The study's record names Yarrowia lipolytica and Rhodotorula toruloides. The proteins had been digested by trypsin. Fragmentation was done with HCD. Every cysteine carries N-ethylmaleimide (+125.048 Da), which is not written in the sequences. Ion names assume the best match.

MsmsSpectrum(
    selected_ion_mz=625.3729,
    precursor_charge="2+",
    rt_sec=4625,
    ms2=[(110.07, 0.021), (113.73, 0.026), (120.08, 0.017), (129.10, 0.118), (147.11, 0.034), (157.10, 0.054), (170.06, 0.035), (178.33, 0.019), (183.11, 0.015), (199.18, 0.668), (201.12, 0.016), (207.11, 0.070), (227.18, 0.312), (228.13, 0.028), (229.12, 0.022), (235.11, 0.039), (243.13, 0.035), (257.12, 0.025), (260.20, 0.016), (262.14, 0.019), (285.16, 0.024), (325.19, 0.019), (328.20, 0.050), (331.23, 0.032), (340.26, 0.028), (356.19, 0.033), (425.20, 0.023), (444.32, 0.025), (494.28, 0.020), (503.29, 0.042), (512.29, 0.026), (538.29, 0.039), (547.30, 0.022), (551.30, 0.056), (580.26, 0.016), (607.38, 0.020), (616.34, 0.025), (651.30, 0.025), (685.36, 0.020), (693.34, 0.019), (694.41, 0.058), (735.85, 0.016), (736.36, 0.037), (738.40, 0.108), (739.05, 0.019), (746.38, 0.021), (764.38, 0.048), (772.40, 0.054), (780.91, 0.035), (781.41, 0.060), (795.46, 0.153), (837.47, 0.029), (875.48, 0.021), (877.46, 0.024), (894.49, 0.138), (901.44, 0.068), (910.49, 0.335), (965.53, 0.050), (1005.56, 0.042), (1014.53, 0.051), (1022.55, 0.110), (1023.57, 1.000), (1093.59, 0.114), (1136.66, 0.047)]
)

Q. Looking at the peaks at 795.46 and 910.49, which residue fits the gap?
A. The spacing comes out at 115.03. That corresponds to aspartate (D), residue mass 115.03.

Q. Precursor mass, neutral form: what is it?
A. The calculation (m/z − 1.00728) × 2 returns 1248.731 Da.

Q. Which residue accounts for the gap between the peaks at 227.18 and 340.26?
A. They sit 113.08 apart, and that matches leucine or isoleucine (L/I) (residue mass 113.08).

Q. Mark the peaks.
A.
m/z 129.10: y1-H2O+
m/z 147.11: y1+
m/z 199.18: a2+
m/z 201.12: LD-CO internal
m/z 227.18: b2+
m/z 229.12: LD internal
m/z 260.20: y2+
m/z 331.23: y3+
m/z 340.26: b3+
m/z 444.32: y4+
m/z 503.29: y9-H2O++
m/z 512.29: y9++
m/z 607.38: y5+
m/z 694.41: y6+
m/z 795.46: y7+
m/z 910.49: y8+
m/z 1005.56: y9-H2O+
m/z 1023.57: y9+
m/z 1136.66: y10+

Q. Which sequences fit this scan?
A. {"LILDTSYLAIK": "99%"}
Apparently also in the isolation window: GVAGAGVLSLYDK/2 at m/z 625.34, with b2+ 157.10, b3+ 228.13, b4+ 285.16, b5+ 356.19, y3+ 425.20, y6+ 738.40, y7+ 837.47, y8+ 894.49, y9+ 965.53, y10+ 1022.55, y11+ 1093.59